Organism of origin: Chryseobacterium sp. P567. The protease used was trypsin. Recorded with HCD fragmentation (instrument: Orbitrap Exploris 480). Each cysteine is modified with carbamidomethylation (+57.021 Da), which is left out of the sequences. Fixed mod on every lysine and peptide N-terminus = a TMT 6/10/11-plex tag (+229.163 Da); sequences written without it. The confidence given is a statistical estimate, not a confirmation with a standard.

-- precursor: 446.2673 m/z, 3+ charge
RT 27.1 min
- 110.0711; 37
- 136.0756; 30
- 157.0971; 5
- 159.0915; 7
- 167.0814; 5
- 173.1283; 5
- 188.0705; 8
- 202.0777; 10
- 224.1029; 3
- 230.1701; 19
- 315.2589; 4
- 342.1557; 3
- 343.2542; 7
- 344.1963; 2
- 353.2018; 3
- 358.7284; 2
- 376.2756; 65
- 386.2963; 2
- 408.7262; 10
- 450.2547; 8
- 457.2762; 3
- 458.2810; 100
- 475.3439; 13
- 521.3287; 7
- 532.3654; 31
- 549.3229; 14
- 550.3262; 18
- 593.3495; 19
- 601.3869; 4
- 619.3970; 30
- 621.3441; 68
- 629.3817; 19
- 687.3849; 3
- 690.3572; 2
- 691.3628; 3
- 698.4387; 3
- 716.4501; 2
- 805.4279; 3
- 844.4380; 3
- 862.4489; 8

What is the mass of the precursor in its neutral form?
By the relation M = (m/z − 1.00728) × 3, M is 1335.780 Da.

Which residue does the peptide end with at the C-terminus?
K = lysine.

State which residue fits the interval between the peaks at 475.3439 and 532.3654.
Subtraction gives 57.0215, which matches the residue mass of glycine (G) (57.0215).

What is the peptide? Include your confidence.
IDYPSGVK 0.99

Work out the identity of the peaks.
- 136.0756: imm Y
- 157.0971: int GV
- 230.1701: tag ion
- 315.2589: a1+
- 343.2542: b1+
- 358.7284: y5++
- 376.2756: y1+
- 458.2810: b2+
- 475.3439: y2+
- 532.3654: y3+
- 593.3495: a3+
- 601.3869: y4-H2O+
- 619.3970: y4+
- 621.3441: b3+
- 698.4387: y5-H2O+
- 716.4501: y5+
- 805.4279: b5+
- 844.4380: b6-H2O+
- 862.4489: b6+

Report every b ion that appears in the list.
b1, b2, b3, b5 and b6.